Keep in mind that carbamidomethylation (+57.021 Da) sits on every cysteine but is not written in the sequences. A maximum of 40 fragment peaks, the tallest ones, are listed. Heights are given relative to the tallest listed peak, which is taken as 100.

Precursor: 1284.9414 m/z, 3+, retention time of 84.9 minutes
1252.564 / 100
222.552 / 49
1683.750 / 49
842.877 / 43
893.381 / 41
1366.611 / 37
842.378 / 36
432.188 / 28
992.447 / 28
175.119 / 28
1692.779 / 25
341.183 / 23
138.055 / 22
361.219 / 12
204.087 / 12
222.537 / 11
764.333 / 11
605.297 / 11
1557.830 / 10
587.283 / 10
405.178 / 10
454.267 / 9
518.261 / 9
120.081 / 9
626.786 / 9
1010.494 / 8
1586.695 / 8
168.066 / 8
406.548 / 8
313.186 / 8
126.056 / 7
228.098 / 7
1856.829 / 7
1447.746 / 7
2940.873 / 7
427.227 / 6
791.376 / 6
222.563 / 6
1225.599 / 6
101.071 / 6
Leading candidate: IADAFSPASVDNQLNAQLAAGNPGYNPYVECQDSVR as its M+1 isotope
Est. probability: 0.85
Lower-ranked matches: anything else - 0.15
Monoisotopic mass: 3850.7857 Da | Matched intensity: 67% | Cleavages seen: 11 of 35 | Species: Homo sapiens | Observed mass: 3851.802 Da (M+1 peak)
Identified fragments: 101.071 (immonium Q), 120.081 (immonium F), 175.119 (y1), 313.186 (internal AQL), 361.219 (y3), 405.178 (internal ADAF), 432.188 (internal NPGY), 518.261 (b5), 587.283 (b6-H2O), 605.297 (b6), 626.786 (y10++), 764.333 (y6), 842.378 (y14++), 842.877 (y14++ isotope), 893.381 (y7), 992.447 (y8), 1252.564 (y10), 1366.611 (y11), 1586.695 (y13), 1683.750 (y14)

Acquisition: Sample source (organism): Homo sapiens. The sample: material: kidney tissue; method: LC-MS/MS, Q Exactive HF. Proteins were subjected to digestion with trypsin. Ions fragmented via HCD.